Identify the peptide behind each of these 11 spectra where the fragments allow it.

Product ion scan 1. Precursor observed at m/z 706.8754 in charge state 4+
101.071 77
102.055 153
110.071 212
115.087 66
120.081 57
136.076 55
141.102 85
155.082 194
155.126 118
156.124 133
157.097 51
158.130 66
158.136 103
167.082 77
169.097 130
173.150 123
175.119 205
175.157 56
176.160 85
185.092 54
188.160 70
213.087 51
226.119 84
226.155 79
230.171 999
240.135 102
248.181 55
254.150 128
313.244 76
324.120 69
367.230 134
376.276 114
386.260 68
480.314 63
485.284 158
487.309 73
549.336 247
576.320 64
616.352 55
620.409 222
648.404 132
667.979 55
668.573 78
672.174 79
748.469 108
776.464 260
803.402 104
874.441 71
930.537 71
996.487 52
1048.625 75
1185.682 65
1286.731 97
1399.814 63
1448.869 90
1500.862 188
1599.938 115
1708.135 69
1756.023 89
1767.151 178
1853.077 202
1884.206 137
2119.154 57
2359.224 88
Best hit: [TMT6plex]-HLS[Phospho]VGAPGVVTITHHK[TMT6plex]S[Phospho]PAAAR
Probability: 99%
Could also be: none in contention
Modified residues: a TMT 6/10/11-plex tag on the N-terminus, phosphorylation on S3, a TMT 6/10/11-plex tag on K16 and phosphorylation on S17
Formula: C113[13C]8H202N34[15N]2O37P2
Explained intensity: 51%
Cleavages seen: 6 of 21
Taxon: Homo sapiens
Fragment ions:
110.071	immonium H
175.119	y1
226.119	GAP internal
230.171	whole tag
240.135	PAA internal
254.150	PGV internal
367.230	b1
480.314	b2
485.284	y5
549.336	b3-H3PO4
648.404	b4-H3PO4
776.464	b6-H3PO4
803.402	b5
874.441	b6
930.537	b8-H3PO4
1048.625	y8-H3PO4
1185.682	y9-H3PO4
1286.731	y10-H3PO4
1399.814	y11-H3PO4
1500.862	y12-H3PO4
1599.938	y13-H3PO4
1756.023	y15-H3PO4
1853.077	y16-H3PO4

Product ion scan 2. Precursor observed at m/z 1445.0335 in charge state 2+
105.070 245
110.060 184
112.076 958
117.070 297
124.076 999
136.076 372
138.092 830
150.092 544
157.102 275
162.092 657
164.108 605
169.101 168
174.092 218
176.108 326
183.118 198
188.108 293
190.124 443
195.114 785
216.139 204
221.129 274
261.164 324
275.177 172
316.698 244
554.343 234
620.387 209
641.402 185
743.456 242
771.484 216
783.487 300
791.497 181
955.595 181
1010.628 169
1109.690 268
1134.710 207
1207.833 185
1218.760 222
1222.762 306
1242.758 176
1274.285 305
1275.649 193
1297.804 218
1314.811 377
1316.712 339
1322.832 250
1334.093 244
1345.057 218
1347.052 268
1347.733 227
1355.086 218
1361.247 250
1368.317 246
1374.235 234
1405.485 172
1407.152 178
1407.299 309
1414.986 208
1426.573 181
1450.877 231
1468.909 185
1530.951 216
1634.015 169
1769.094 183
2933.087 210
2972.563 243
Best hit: unknown

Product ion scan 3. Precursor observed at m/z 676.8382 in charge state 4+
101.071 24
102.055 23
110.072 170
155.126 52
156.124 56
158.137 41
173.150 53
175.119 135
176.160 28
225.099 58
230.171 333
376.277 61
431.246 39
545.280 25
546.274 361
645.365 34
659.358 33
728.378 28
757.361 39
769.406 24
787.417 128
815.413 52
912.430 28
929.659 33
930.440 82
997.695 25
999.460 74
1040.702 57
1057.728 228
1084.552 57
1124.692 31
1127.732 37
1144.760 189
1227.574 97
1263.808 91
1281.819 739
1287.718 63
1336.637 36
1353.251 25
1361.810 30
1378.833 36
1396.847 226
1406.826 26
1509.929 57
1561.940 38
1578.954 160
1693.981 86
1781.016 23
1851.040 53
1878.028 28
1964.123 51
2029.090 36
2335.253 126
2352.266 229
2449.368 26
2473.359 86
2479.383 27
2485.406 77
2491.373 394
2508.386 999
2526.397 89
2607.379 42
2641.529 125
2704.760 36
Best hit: [TMT6plex]-GSGDIS[Phospho]SDS[Phospho]IDHSPAK[TMT6plex]K[TMT6plex]R
Probability: 85%
Could also be: [TMT6plex]-GSGDISS[Phospho]DS[Phospho]IDHSPAK[TMT6plex]K[TMT6plex]R (confidence 10%)
Modified residues: a TMT 6/10/11-plex tag on the N-terminus, phosphorylation on S6, phosphorylation on S9, a TMT 6/10/11-plex tag on K16 and a TMT 6/10/11-plex tag on K17
Formula: C99[13C]12H187N28[15N]3O42P2
Explained intensity: 47%
Cleavages seen: 9 of 17
Taxon: Homo sapiens
Fragment ions, assuming the first:
110.072	immonium H
175.119	y1
225.099	HS internal
230.171	whole tag
431.246	b3
546.274	b4
659.358	b5
728.378	b6-H3PO4
815.413	b7-H3PO4
930.440	b8-H3PO4
1040.702	y5-NH3
1057.728	y5
1127.732	y6-NH3
1144.760	y6
1263.808	y7-H2O
1281.819	y7
1378.833	y8-H2O
1396.847	y8
1509.929	y9
1578.954	y10-H3PO4
1693.981	y11-H3PO4
1781.016	y12-H3PO4

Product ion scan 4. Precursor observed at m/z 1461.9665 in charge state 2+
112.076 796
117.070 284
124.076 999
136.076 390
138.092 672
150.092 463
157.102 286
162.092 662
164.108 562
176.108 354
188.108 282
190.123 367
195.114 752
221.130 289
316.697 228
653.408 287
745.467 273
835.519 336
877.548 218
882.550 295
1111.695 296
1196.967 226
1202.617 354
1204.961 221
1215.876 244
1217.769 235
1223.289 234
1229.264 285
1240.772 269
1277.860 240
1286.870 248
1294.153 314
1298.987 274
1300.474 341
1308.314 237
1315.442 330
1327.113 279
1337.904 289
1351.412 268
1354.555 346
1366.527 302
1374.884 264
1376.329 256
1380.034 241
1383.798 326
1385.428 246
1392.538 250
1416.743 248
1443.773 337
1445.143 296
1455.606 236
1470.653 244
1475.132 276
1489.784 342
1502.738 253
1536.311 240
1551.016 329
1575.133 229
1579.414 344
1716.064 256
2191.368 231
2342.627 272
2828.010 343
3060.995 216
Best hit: no confident match

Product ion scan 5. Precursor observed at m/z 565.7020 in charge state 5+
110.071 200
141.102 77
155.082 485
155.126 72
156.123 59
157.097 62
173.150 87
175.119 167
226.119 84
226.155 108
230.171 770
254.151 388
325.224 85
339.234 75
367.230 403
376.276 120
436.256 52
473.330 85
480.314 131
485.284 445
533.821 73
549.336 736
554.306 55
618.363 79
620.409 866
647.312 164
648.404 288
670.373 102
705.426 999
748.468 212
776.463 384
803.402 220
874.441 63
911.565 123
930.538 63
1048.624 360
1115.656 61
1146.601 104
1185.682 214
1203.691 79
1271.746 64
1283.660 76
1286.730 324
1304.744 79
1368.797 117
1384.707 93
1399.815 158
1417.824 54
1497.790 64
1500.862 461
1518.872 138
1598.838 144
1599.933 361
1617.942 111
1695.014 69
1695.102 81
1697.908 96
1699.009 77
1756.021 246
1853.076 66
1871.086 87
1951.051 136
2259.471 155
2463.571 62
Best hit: [TMT6plex]-HLS[Phospho]VGAPGVVTITHHK[TMT6plex]S[Phospho]PAAAR
Probability: 99%
Could also be: none in contention
Modified residues: a TMT 6/10/11-plex tag on the N-terminus, phosphorylation on S3, a TMT 6/10/11-plex tag on K16 and phosphorylation on S17
Formula: C113[13C]8H202N34[15N]2O37P2
Explained intensity: 74%
Cleavages seen: 13 of 21
Taxon: Homo sapiens
Fragment ions:
110.071	immonium H
155.082	PG internal
157.097	VG internal
175.119	y1
226.119	GAP internal
230.171	whole tag
254.151	PGV internal
339.234	a1
367.230	b1
480.314	b2
485.284	y5
549.336	b3-H3PO4
554.306	y6-H3PO4
647.312	b3
648.404	b4-H3PO4
705.426	b5-H3PO4
776.463	b6-H3PO4
803.402	b5
874.441	b6
911.565	y7-H3PO4
930.538	b8-H3PO4
1048.624	y8-H3PO4
1146.601	y8
1185.682	y9-H3PO4
1283.660	y9
1286.730	y10-H3PO4
1384.707	y10
1399.815	y11-H3PO4
1497.790	y11
1500.862	y12-H3PO4
1598.838	y12
1599.933	y13-H3PO4
1697.908	y13
1699.009	y14-H3PO4
1756.021	y15-H3PO4
1853.076	y16-H3PO4
1951.051	y16

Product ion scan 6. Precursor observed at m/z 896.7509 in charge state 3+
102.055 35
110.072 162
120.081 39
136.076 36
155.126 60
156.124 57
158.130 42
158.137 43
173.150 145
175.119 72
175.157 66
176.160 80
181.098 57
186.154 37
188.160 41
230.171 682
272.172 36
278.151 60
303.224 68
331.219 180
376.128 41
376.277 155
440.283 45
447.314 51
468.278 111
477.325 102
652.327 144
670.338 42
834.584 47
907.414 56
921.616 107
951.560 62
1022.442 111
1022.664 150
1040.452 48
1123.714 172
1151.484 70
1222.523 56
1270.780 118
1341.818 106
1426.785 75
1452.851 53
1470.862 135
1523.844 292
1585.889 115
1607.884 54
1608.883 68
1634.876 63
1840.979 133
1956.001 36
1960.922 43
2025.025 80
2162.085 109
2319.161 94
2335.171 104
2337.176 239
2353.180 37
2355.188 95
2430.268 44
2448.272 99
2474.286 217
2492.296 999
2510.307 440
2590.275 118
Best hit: [TMT6plex]-THS[Phospho]DAS[Phospho]DDEAFTTSK[TMT6plex]TK[TMT6plex]
Probability: 99%
Could also be: none in contention
Modified residues: a TMT 6/10/11-plex tag on the N-terminus, phosphorylation on S3, phosphorylation on S6, a TMT 6/10/11-plex tag on K15 and a TMT 6/10/11-plex tag on K17
Formula: C99[13C]12H179N24[15N]3O45P2
Explained intensity: 38%
Cleavages seen: 12 of 16
Taxon: Homo sapiens
Fragment ions:
102.055	immonium E
110.072	immonium H
120.081	immonium F
230.171	whole tag
303.224	a1
331.219	b1
376.277	y1
440.283	a2
468.278	b2
477.325	y2
652.327	b4-H3PO4
834.584	y3
921.616	y4
1022.664	y5
1123.714	y6
1270.780	y7
1341.818	y8
1452.851	y9-H2O
1470.862	y9
1585.889	y10
1840.979	y13-H3PO4
1956.001	y14-H3PO4

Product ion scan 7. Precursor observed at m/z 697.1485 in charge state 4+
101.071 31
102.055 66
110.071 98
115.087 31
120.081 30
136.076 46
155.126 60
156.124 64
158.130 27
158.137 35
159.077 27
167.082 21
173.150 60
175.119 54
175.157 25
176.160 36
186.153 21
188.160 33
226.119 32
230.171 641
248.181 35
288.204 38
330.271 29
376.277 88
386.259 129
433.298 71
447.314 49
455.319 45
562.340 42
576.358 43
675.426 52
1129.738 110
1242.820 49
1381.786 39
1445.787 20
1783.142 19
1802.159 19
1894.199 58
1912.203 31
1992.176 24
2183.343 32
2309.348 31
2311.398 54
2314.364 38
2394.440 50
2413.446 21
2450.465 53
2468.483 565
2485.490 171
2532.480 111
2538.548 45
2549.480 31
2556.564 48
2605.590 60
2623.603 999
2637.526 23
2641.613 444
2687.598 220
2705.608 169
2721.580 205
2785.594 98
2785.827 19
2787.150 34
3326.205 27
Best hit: [TMT6plex]-M[Oxidation]QASIEK[TMT6plex]GGS[Phospho]LPK[TMT6plex]VEAK[TMT6plex]
Probability: 70%
Could also be: [TMT6plex]-M[Oxidation]QAS[Phospho]IEK[TMT6plex]GGSLPK[TMT6plex]VEAK[TMT6plex] (confidence 20%)
Taxon: Homo sapiens
Fragment ions, assuming the first:
101.071	immonium Q
102.055	immonium E
230.171	whole tag
376.277	y1
447.314	y2
576.358	y3
675.426	y4
1129.738	y6
1242.820	y7
1445.787	b10-H3PO4
1783.142	y11-H3PO4
1912.203	y12-H3PO4
2183.343	y15-H3PO4
2311.398	y16-H3PO4
2785.594	parent

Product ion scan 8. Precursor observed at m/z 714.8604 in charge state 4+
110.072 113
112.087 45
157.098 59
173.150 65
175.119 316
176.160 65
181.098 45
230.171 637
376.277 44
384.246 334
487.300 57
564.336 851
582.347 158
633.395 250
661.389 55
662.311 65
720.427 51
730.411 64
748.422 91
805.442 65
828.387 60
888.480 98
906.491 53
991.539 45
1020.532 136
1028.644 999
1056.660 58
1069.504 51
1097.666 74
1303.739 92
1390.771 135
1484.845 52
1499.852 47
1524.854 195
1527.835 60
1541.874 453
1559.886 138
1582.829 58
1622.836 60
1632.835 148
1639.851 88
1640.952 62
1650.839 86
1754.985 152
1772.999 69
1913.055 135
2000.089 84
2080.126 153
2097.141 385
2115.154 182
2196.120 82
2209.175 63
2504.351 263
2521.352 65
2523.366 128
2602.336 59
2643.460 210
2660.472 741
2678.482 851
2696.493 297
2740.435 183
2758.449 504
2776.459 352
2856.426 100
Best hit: [TMT6plex]-PGPT[Phospho]PSGTNVGSSGRS[Phospho]PSK[TMT6plex]AVAAR
Probability: 90%
Could also be: none in contention
Modified residues: a TMT 6/10/11-plex tag on the N-terminus, phosphorylation on T4, phosphorylation on S16 and a TMT 6/10/11-plex tag on K19
Formula: C108[13C]8H198N34[15N]2O43P2
Explained intensity: 47%
Cleavages seen: 7 of 23
Taxon: Homo sapiens
Fragment ions:
112.087	immonium R-NH3
157.098	VG internal
175.119	y1
230.171	whole tag
384.246	b2
487.300	y5
564.336	b4-H3PO4
661.389	b5-H3PO4
662.311	b4
748.422	b6-H3PO4
805.442	b7-H3PO4
828.387	b6-H2O
906.491	b8-H3PO4
1020.532	b9-H3PO4
1028.644	y8
1097.666	y9-H3PO4
1484.845	y13-H3PO4
1541.874	y14-H3PO4
1582.829	y13
1622.836	y14-NH3
1639.851	y14
1640.952	y15-H3PO4
1754.985	y16-H3PO4
1913.055	y18-H3PO4
2000.089	y19-H3PO4
2097.141	y20-H3PO4
2856.426	parent

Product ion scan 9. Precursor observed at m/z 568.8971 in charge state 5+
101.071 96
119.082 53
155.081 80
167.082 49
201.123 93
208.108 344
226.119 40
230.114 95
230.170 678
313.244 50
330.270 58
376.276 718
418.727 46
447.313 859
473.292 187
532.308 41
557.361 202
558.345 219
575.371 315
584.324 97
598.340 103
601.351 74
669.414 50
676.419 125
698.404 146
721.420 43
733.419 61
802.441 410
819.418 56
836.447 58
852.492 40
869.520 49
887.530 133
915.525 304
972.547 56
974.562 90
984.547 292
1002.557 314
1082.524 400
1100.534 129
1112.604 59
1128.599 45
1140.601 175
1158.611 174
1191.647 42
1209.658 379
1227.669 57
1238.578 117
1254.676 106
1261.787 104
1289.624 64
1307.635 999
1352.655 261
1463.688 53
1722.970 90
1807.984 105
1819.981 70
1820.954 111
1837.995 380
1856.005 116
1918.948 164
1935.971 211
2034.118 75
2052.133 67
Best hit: [TMT6plex]-RYPSS[Phospho]ISSS[Phospho]PQK[TMT6plex]DLTQAK[TMT6plex]
Probability: 75%
Could also be: [TMT6plex]-RYPSS[Phospho]ISS[Phospho]SPQK[TMT6plex]DLTQAK[TMT6plex] (confidence 10%); [TMT6plex]-RYPSSIS[Phospho]SS[Phospho]PQK[TMT6plex]DLTQAK[TMT6plex] (confidence 5%)
Taxon: Homo sapiens
Fragment ions, assuming the first:
101.071	immonium Q
230.170	whole tag
376.276	y1
447.313	y2
532.308	b2-NH3
557.361	y3-H2O
558.345	y3-NH3
575.371	y3
601.351	QK[TMT6plex]D internal
676.419	y4
698.404	PQK[TMT6plex]D internal
733.419	b4
802.441	b5-H3PO4
915.525	b6-H3PO4
1002.557	b7-H3PO4
1082.524	b7-H2O
1100.534	b7
1261.787	y7

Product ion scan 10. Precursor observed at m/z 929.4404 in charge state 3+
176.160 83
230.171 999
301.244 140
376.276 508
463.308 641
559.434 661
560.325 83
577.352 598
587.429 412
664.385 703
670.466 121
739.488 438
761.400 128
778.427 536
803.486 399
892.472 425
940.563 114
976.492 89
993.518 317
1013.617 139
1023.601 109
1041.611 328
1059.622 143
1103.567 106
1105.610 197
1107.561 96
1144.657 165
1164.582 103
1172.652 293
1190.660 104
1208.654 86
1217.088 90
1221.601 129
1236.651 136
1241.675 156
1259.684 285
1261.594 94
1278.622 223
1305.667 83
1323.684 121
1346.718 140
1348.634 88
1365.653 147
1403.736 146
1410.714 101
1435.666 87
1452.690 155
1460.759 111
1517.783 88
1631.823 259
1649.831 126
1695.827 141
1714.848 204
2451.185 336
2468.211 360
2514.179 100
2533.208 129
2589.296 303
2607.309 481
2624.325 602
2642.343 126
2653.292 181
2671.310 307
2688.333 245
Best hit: [TMT6plex]-K[TMT6plex]M[Oxidation]SGGS[Phospho]TMSSGGGNTNNSNSK[TMT6plex]
Probability: 60%
Could also be: [TMT6plex]-K[TMT6plex]M[Oxidation]S[Phospho]GGSTMSSGGGNTNNSNSK[TMT6plex] (confidence 20%); [TMT6plex]-K[TMT6plex]M[Oxidation]SGGST[Phospho]MSSGGGNTNNSNSK[TMT6plex] (confidence 15%)
Taxon: Homo sapiens
Fragment ions, assuming the first:
230.171	whole tag
376.276	y1
463.308	y2
559.434	a1
560.325	y3-NH3
577.352	y3
587.429	b1
664.385	y4
670.466	b2-CH4SO
761.400	y5-NH3
778.427	y5
803.486	b3-H2O
892.472	y6
976.492	y7-NH3
993.518	y7
1105.610	b7-H3PO4
1107.561	y8
1164.582	y9
1221.601	y10
1236.651	b8-H3PO4
1261.594	y11-NH3
1278.622	y11
1323.684	b9-H3PO4
1348.634	y12-NH3
1365.653	y12
1410.714	b10-H3PO4
1435.666	y13-NH3
1452.690	y13
1695.827	b14-H3PO4

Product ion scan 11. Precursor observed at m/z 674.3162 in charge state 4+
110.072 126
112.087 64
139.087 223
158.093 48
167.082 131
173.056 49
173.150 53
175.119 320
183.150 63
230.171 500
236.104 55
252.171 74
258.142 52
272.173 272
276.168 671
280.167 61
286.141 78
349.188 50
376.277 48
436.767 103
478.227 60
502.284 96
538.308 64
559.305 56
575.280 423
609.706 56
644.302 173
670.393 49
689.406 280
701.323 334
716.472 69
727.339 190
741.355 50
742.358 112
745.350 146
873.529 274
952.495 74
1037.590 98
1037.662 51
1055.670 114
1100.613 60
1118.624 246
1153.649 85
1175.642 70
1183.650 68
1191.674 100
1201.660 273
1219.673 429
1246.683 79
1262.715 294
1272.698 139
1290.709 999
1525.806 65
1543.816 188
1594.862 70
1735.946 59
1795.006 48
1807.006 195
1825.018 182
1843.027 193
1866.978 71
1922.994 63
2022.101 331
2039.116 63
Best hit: [TMT6plex]-NTGGDSK[TMT6plex]TAPSS[Phospho]PLTS[Phospho]PSDTR
Probability: 75%
Could also be: [TMT6plex]-NTGGDSK[TMT6plex]TAPS[Phospho]SPLTS[Phospho]PSDTR (confidence 20%)
Taxon: Homo sapiens
Fragment ions, assuming the first:
112.087	immonium R-NH3
158.093	y1-NH3
173.056	GD internal
175.119	y1
230.171	whole tag
276.168	y2
478.227	y4
502.284	b3
559.305	b4
575.280	y5
644.302	y6-H3PO4
745.350	y7-H3PO4
1100.613	b7-H2O
1118.624	b7
1191.674	a8
1201.660	b8-H2O
1219.673	b8
1262.715	a9
1272.698	b9-H2O
1290.709	b9
1543.816	b12-H3PO4

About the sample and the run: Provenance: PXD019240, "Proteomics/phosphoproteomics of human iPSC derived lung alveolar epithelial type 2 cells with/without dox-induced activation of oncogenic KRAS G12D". Sampled organism(s): Homo sapiens. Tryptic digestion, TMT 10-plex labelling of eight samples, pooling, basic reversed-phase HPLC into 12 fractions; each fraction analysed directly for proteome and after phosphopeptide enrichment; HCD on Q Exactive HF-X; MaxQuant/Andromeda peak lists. The proteins were cleaved with trypsin. Acquisition was done on Q Exactive HF-X. Multiply charged fragments may be listed at their singly charged m/z, since the data were charge-deconvoluted.